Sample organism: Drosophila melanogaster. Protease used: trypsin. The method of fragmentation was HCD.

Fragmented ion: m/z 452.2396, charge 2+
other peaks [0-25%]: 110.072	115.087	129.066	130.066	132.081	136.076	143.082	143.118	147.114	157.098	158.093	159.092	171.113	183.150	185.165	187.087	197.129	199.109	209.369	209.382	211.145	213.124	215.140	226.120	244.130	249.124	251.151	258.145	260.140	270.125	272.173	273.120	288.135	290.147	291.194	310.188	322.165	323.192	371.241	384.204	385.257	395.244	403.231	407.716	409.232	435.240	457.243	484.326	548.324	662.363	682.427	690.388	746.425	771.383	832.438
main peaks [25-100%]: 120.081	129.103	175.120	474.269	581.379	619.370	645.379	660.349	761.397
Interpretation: AATWALDR (very strong, 99%)
Formula: C40H62N12O12; Precursor mass error: +4.0 ppm; Matched intensity: 44%; Bond coverage: 7 of 7; Protein: Delta-1-pyrroline-5-carboxylate synthase (P5CS, Q9VNW6); Position in protein: 301-308; Protein's organism: Drosophila melanogaster
Peak labels: 115.087 [a2]; 143.082 [b2]; 158.093 [y1-NH3]; 159.092 [immonium W]; 175.120 [y1]; 226.120 [b3-H2O]; 244.130 [b3]; 260.140 [int. TW-CO]; 270.125 [int. TW-H2O]; 273.120 [y2-NH3]; 288.135 [int. TW]; 290.147 [y2]; 322.165 [y5-NH3(2+)]; 403.231 [y3]; 407.716 [y7-H2O(2+)]; 457.243 [y4-NH3]; 474.269 [y4]; 660.349 [y5]; 761.397 [y6]; 832.438 [y7]